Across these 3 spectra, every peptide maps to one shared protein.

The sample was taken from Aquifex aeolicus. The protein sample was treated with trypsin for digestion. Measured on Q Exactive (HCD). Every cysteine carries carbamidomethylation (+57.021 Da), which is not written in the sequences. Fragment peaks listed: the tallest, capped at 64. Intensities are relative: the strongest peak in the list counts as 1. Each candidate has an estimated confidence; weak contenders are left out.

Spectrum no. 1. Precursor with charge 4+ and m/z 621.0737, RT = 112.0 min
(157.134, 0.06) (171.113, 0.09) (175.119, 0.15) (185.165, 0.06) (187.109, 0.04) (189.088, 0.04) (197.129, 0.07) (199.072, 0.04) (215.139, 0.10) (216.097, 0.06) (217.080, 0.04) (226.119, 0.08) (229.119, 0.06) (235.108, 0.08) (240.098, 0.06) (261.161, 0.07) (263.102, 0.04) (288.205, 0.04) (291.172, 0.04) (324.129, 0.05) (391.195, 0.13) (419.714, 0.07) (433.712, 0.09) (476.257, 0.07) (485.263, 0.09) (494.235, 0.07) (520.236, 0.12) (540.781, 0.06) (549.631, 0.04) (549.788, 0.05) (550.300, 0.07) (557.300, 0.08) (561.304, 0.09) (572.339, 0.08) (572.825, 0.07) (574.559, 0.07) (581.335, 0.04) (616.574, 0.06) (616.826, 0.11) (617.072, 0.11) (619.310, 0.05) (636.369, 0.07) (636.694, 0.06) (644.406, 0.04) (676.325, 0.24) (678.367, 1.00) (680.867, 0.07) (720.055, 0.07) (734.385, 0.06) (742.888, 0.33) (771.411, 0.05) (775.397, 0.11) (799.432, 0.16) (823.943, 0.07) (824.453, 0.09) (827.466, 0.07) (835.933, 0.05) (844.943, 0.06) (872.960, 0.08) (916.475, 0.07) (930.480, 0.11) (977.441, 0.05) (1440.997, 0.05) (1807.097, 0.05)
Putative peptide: EGHAVKDFLEPDRIVVGVESER, probability 0.99
Labelled peaks: int. AV at 171.113 | y1 at 175.119 | int. ES-28 at 189.088 | int. ES-18 at 199.072 | int. ES at 217.080 | int. VE at 229.119 | int. DF-28 at 235.108 | int. FL at 261.161 | int. DF at 263.102 | b3 at 324.129 | y3 at 391.195 | b8-18^2 at 433.712 | b5 at 494.235 | y4 at 520.236 | y20^4 at 574.559 | precursor-18^4 at 616.574 | precursor-17^4 at 616.826 | precursor-17^4 iso1 at 617.072 | y5 at 619.310 | y6 at 676.325 | y12^2 at 678.367 | y19^3 at 720.055 | y13-17^2 at 734.385 | y13^2 at 742.888 | y7 at 775.397 | y14^2 at 799.432 | b15-18^2 at 844.943 | y15^2 at 872.960 | y16^2 at 930.480

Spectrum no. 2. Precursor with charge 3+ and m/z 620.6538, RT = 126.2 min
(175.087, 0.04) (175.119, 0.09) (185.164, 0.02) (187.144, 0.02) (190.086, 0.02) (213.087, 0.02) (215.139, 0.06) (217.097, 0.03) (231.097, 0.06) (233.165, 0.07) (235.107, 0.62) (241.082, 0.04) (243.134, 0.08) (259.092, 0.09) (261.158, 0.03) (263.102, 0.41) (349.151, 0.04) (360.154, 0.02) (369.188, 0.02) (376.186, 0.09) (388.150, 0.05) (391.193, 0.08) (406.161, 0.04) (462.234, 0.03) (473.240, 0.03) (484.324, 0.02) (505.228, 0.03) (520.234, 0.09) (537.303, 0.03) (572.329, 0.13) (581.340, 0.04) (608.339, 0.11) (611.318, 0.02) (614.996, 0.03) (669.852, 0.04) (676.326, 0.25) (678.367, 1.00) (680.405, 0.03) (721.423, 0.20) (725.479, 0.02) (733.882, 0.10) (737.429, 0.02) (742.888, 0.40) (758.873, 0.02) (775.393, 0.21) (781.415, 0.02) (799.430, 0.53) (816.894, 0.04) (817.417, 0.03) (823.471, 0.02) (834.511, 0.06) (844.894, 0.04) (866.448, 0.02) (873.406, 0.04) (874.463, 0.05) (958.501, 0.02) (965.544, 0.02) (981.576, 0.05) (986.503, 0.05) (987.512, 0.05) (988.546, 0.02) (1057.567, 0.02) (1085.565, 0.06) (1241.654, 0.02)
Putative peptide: DFLEPDRIVVGVESER, probability 0.99
Labelled peaks: y1 at 175.119 | int. PD at 213.087 | int. LE-28 at 215.139 | int. FL-28 at 233.165 | a2 at 235.107 | int. LE at 243.134 | int. FL at 261.158 | b2 at 263.102 | int. PDR at 369.188 | b3 at 376.186 | y3 at 391.193 | b4 at 505.228 | y4 at 520.234 | y10^2 at 572.329 | int. PDRIV at 581.340 | y12-17^2 at 669.852 | y6 at 676.326 | y12^2 at 678.367 | int. PDRIVV at 680.405 | y13-18^2 at 733.882 | y13^2 at 742.888 | y7 at 775.393 | y14^2 at 799.430 | b7 at 873.406 | y8 at 874.463 | a8 at 958.501 | b8 at 986.503 | b8 iso1 at 987.512 | a9 at 1057.567 | b9 at 1085.565 | b11 at 1241.654
Probably co-isolated: EEFIIANYIK/2 at m/z 620.33, with b2 at 259.092 | b3 at 406.161 | y4 at 537.303 | y5 at 608.339 | y6 at 721.423 | y7 at 834.511 | y8 at 981.576

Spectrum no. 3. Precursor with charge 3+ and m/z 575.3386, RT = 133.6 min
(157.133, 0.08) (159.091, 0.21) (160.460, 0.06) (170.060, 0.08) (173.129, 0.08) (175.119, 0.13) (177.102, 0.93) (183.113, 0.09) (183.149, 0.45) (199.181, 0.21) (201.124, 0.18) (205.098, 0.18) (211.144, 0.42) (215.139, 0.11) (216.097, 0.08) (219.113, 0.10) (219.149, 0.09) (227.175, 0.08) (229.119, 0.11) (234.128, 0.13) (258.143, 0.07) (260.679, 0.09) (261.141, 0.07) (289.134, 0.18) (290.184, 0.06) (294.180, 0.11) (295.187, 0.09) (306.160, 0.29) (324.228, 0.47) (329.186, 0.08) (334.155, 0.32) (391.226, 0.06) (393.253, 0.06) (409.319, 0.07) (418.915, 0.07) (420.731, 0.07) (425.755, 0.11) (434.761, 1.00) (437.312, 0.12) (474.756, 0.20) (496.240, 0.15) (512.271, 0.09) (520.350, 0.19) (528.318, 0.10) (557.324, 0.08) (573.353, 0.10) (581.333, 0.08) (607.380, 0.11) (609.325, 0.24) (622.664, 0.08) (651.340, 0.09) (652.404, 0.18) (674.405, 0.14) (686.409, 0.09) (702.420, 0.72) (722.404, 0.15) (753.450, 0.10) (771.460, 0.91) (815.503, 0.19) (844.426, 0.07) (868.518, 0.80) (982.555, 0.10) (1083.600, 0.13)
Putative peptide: GFPILITNPPTAEIIK, probability 0.99
Labelled peaks: a2 at 177.102 | b2 at 205.098 | int. PIL at 324.228 | y8-18^2 at 425.755 | y8^2 at 434.761 | int. PILI at 437.312 | int. PPTAE at 496.240 | int. PTAEI at 512.271 | b5 at 528.318 | y5 at 573.353 | int. PPTAEI at 609.325 | int. PILITN at 652.404 | y6 at 674.405 | y7-18 at 753.450 | y7 at 771.460 | y8 at 868.518 | y9 at 982.555 | y10 at 1083.600

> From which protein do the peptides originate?
UDP-glucose 6-dehydrogenase (nsd, O66443).

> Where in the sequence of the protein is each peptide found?
EGHAVKDFLEPDRIVVGVESER (156-177), DFLEPDRIVVGVESER (162-177), GFPILITNPPTAEIIK (193-208).

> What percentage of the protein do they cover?
The covered part amounts to 38 of 437 residues (9%).